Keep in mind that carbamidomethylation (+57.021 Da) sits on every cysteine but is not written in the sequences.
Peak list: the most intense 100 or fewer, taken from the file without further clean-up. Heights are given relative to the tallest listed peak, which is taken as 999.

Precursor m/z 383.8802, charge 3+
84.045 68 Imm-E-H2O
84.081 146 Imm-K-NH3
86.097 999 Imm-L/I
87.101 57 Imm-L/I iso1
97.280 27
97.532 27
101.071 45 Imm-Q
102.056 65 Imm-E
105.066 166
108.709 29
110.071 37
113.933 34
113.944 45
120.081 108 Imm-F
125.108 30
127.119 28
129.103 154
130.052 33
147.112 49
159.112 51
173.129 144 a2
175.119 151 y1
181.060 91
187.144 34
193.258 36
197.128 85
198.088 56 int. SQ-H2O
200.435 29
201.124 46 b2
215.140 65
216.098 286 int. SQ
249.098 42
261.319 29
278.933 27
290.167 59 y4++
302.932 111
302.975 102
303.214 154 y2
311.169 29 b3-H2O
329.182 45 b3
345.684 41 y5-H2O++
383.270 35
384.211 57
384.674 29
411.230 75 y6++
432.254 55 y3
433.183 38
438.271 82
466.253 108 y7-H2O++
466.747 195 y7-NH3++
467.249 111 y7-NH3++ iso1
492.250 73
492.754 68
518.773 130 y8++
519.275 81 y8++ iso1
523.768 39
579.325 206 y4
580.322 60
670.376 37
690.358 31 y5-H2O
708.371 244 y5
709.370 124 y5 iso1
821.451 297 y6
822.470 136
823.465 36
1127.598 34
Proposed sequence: LSQLEFEKR
Match probability: 0.99
Molecular formula: C51H84N14O16
Precursor error: -0.2 ppm
Cleavages seen: 8 of 8
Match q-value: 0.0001
Source protein: Protein Daple (CCDC88C, Q9P219)
Organism: Homo sapiens
Neutral mass: 1148.619 Da

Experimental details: The biological material was derived from Homo sapiens. Experimental condition: strain: HEK293; material: cells; extract: FLAG immunoprecipitation. Enzymatic digestion was performed using trypsin. The peptide ions were fragmented by HCD; the mass spectrometer was Q Exactive HF.